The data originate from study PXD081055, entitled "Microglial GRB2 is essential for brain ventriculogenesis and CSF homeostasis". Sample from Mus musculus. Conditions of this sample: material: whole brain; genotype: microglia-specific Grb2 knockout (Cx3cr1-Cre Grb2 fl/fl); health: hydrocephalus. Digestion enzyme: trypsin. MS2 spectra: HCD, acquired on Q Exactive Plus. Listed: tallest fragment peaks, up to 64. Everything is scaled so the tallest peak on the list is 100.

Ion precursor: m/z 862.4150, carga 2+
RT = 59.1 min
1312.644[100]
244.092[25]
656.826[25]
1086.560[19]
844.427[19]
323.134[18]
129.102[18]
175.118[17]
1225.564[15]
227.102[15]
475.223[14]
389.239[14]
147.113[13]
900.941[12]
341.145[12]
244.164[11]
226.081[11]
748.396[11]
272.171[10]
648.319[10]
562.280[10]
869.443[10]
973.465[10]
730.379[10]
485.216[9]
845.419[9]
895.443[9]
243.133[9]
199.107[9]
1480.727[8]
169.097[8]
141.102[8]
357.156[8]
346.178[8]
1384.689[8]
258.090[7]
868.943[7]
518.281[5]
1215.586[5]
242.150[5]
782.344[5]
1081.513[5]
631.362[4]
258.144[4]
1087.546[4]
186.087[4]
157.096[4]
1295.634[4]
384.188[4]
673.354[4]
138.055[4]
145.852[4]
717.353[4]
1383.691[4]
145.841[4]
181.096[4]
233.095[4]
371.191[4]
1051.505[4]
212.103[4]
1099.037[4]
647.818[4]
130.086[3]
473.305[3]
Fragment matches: 175.118 -> y(1) +R; 673.354 -> y(5); 730.379 -> y(6) +G; 844.427 -> y(7) +N; 973.465 -> y(8) +E; 1086.560 -> y(9) +L; 1215.586 -> y(10) +E; 1312.644 -> y(11) +P; 656.826 -> y(11)²⁺; 1383.691 -> y(12) +A; 1480.727 -> y(13) +P; 244.092 -> b(2) +EN; 341.145 -> b(3) +P; 1295.634 -> y(11)-NH3; 647.818 -> y(11)-H2O²⁺; 648.319 -> y(11)-NH3²⁺; 226.081 -> b(2)-H2O; 323.134 -> b(3)-H2O; 141.102 -> int. PA-CO; 169.097 -> int. PA; 186.087 -> int. GQ; 199.107 -> int. PE-CO; 212.103 -> int. NP; 227.102 -> int. PE; 243.133 -> int. EL
Interpretation: ENPAPELENGQEQLR
P(correct): 99%
Close rivals: none in contention
Modified residues: none
Chemical formula: C71H114N22O28
Calculated mass: 1722.8173 Da
Share of listed intensity explained: 56%
Bonds covered: 10 of 14
Residues the ladder does not order: E1-N2, Q11-L14
Further peaks fit a co-eluting peptide: AGLEQGSDAGYLAESQK [z=2] - 147.113 -> y(1); 242.150 -> b(3); 371.191 -> b(4); 562.280 -> y(5); 895.443 -> y(8); 1081.513 -> y(10); 1225.564 -> y(12)